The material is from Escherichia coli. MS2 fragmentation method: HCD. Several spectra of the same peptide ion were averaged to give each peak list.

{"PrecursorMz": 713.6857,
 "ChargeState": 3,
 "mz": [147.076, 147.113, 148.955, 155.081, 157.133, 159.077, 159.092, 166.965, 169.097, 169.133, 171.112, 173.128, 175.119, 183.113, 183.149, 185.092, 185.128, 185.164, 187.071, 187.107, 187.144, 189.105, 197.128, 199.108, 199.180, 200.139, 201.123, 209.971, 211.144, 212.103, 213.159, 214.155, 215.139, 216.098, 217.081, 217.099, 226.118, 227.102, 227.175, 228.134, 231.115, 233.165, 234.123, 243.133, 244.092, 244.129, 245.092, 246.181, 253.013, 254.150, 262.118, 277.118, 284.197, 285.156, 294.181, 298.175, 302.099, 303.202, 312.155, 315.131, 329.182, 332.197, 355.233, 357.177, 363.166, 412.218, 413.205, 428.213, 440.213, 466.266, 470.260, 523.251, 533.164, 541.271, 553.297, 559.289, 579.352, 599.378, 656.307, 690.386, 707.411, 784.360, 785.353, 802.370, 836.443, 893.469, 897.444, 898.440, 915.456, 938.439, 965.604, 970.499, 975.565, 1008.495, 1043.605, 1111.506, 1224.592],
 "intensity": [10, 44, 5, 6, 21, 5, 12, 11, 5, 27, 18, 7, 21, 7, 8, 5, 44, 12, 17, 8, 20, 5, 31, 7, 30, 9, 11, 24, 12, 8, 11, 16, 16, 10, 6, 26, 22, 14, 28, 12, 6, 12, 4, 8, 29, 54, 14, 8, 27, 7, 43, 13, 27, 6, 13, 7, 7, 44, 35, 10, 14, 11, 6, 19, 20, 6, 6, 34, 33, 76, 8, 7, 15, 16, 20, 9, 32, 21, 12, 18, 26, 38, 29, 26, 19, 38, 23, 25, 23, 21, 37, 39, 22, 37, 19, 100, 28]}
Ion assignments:
- 147.113: y1
- 234.123: a2
- 245.092: b2-NH3
- 246.181: y2
- 262.118: b2
- 298.175: TPV internal
- 302.099: DGE internal
- 303.202: y3
- 312.155: PVD internal
- 315.131: GEQ internal
- 355.233: QLL internal
- 357.177: DQL internal
- 363.166: b3
- 412.218: NTPV internal
- 413.205: TPVD internal
- 428.213: GEQI internal
- 440.213: PVDQ internal
- 466.266: y4
- 470.260: DQLL internal
- 541.271: b5-H2O
- 553.297: PVDQL internal
- 559.289: b5
- 579.352: y5
- 656.307: b6-H2O
- 690.386: y6-NH3
- 707.411: y6
- 784.360: b7-H2O
- 785.353: b7-NH3
- 802.370: b7
- 836.443: y7
- 893.469: y8
- 897.444: b8-H2O
- 898.440: b8-H2O iso1
- 915.456: b8
- 1008.495: y9
- 1111.506: y10
- 1224.592: y11
Peptide: FNTPVDQLLCDGEQIYGVK
Confidence: 99%
Close rivals: none
Monoisotopic mass: 2138.0354 Da
Matched intensity: 49%
Cleavages seen: 15 of 18
Protein: D-amino acid dehydrogenase (dadA, P0A6J5)
Location: 220-238
Residues the ladder does not order: F1-N2, P4-V5, D6-Q7